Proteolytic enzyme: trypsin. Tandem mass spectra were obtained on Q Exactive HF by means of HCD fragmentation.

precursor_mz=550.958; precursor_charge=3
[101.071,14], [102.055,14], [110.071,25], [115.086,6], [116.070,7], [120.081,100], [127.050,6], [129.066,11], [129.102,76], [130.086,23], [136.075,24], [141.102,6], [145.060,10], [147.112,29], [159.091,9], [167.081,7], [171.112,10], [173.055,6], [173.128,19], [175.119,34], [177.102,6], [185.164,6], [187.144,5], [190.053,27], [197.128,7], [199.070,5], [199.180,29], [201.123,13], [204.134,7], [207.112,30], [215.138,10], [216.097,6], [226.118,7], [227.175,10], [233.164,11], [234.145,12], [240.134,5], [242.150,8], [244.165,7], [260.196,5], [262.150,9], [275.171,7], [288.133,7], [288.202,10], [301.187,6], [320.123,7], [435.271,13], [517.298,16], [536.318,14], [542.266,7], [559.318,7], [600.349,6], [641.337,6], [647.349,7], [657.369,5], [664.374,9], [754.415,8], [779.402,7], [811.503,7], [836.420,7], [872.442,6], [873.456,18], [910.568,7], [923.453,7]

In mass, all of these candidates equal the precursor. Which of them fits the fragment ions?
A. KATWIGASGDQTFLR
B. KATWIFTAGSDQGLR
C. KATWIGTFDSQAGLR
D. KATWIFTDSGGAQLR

Best fit: A
b and y ions that find a matching peak: 11 for A, 4 for B, 5 for C and 4 for D.

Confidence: 0.99
Assignments: 101.071 is imm(Q), 120.081 is imm(F), 159.091 is imm(W), 175.119 is y(1), 216.097 is internal-GAS, 242.150 is internal-IGA, 288.202 is y(2), 301.187 is b(3), 435.271 is y(3), 536.318 is y(4), 600.349 is b(5), 647.349 is y(5)-17, 657.369 is b(6), 664.374 is y(5), 779.402 is y(6), 836.420 is y(7), 923.453 is y(8)